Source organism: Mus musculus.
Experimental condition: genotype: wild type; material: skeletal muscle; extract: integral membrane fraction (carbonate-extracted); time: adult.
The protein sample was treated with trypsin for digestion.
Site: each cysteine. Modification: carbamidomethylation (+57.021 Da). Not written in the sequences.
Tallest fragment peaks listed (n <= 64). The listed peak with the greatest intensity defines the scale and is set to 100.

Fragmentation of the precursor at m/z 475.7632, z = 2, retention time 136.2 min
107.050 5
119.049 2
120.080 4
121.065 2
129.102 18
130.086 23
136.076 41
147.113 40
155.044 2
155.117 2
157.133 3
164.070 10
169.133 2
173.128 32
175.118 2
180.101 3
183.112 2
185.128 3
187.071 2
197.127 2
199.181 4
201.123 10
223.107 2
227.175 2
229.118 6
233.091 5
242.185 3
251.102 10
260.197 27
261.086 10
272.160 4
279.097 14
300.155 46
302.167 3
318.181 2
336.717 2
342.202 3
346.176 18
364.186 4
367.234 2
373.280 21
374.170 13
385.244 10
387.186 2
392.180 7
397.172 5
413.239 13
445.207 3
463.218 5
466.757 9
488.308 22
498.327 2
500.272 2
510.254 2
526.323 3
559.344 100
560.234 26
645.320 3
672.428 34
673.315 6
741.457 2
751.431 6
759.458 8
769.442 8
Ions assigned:
147.11 y1 +K
260.20 y2 +L
373.28 y3 +L
488.31 y4 +D
559.34 y5 +A
672.43 y6 +L
336.72 y6^2
759.46 y7 +S
279.10 b2 +[Formyl]-YS
392.18 b3 +L
463.22 b4 +A
129.10 y1-H2O
130.09 y1-NH3
242.19 y2-H2O
261.09 b2-H2O
374.17 b3-H2O
445.21 b4-H2O
560.23 b5-H2O
673.32 b6-H2O
164.07 a1
251.10 a2
364.19 a3
466.76 precursor-H2O^2
157.13 int. LA-CO
173.13 int. SL-CO
183.11 int. SL-H2O
185.13 int. LA
187.07 int. AD
199.18 int. LL-CO
201.12 int. SL
227.18 int. LL
229.12 int. DL
272.16 int. SLA
300.16 int. LAD
342.20 int. DLL
387.19 int. SLAD
413.24 int. LADL
136.08 Imm-Y
What it could be:
1. [Formyl]-YSLADLLK (70%)
2. YS[Formyl]LADLLK (15%)
The fragments leave the site open.
Source protein: Protein-cysteine N-palmitoyltransferase HHAT-like protein (Hhatl, Q9D1G3)